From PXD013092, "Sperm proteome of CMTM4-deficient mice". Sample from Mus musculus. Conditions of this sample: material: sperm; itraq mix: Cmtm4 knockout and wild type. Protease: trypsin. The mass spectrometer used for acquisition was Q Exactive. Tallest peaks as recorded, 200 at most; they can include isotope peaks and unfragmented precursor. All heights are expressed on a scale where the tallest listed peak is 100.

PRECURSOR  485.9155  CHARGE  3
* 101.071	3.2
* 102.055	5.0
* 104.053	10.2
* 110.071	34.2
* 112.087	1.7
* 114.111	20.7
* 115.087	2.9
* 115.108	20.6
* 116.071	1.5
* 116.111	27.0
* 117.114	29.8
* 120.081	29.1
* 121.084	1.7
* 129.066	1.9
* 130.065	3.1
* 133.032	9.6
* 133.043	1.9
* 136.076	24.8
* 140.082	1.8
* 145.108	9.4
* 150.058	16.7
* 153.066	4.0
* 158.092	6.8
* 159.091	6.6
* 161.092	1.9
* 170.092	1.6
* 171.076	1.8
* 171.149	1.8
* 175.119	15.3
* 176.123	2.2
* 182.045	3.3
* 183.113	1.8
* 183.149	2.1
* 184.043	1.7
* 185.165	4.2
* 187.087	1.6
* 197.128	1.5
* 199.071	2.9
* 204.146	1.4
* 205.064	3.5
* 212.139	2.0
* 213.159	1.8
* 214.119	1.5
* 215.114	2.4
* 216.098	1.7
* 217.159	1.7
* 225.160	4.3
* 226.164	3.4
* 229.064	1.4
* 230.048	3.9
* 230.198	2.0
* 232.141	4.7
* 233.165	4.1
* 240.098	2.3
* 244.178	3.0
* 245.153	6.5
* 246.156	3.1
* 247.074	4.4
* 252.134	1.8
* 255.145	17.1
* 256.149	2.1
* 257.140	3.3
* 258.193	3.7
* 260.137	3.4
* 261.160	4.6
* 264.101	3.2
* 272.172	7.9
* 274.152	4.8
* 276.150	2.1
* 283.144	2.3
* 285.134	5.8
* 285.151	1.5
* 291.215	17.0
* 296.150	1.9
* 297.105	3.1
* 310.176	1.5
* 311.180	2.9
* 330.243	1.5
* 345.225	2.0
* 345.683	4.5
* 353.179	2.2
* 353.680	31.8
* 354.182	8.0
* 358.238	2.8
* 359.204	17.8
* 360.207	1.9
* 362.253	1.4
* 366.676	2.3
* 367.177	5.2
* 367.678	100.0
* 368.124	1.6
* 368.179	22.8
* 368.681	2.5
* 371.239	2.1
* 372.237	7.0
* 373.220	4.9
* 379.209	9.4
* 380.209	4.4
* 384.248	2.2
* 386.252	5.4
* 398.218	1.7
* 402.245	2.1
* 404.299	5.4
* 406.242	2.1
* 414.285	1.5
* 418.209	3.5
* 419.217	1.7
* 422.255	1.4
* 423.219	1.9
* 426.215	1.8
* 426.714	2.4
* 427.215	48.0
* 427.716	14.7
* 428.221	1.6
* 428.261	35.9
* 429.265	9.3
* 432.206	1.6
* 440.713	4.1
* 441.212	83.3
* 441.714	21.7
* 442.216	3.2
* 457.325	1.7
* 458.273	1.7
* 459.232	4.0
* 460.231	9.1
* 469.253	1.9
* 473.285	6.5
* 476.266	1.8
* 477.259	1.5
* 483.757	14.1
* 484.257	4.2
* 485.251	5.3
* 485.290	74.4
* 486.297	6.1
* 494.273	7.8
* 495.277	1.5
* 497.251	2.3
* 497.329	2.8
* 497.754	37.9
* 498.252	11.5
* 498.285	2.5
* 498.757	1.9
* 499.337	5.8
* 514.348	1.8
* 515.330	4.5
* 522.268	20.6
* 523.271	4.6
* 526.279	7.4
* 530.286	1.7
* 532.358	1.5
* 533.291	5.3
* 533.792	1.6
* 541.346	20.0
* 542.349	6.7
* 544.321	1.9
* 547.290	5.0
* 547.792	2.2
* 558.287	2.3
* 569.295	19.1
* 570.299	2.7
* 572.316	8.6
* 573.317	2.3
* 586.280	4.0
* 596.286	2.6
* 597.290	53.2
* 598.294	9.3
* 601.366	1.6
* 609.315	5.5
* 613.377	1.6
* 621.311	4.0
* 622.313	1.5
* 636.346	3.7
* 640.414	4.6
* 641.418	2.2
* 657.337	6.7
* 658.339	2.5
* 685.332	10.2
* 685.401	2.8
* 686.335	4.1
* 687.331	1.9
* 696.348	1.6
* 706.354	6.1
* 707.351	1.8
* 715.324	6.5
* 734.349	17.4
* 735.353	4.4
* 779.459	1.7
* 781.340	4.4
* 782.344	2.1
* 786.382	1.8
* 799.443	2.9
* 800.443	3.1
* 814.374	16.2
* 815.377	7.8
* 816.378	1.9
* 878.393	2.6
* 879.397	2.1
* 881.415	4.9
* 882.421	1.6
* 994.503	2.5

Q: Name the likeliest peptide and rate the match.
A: [+144.1021]-EWHHFLVVNM [99%]

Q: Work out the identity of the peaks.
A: 102.06 is immonium E; 104.05 is immonium M; 110.07 is immonium H; 114.11 is reporter ion; 115.11 is reporter ion; 116.11 is reporter ion; 117.11 is reporter ion; 120.08 is immonium F; 121.08 is immonium F isotope; 145.11 is cleaved tag; 150.06 is y1; 159.09 is immonium W; 185.17 is internal LV-CO; 213.16 is internal LV; 214.12 is internal VN; 233.17 is internal FL-CO; 247.07 is y2-NH3; 257.14 is internal HF-CO; 261.16 is internal FL; 264.10 is y2; 274.15 is b1; 285.13 is internal HF; 367.68 is b4^2+; 368.18 is b4^2+ isotope; 368.68 is b4^2+ 2nd isotope; 398.22 is internal HFL; 432.21 is b5-H2O^2+; 441.21 is b5^2+; 441.71 is b5^2+ isotope; 442.22 is b5^2+ 2nd isotope; 460.23 is b2; 497.75 is b6^2+; 498.25 is b6^2+ isotope; 498.76 is b6^2+ 2nd isotope; 547.29 is b7^2+; 547.79 is b7^2+ isotope; 569.30 is a3; 570.30 is a3 isotope; 597.29 is b3; 598.29 is b3 isotope; 706.35 is a4; 707.35 is a4 isotope; 734.35 is b4; 735.35 is b4 isotope; 881.42 is b5; 882.42 is b5 isotope; 994.50 is b6

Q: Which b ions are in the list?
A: b1, b2, b3, b4, b5, b6 and b7.

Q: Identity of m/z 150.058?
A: What appears at m/z 150.058 is y1, namely the last residue (M), charge 1+.

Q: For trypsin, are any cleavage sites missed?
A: No missed sites.

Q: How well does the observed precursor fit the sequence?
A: The calculated m/z equals 485.9156; accordingly, the error equals -0.3 ppm.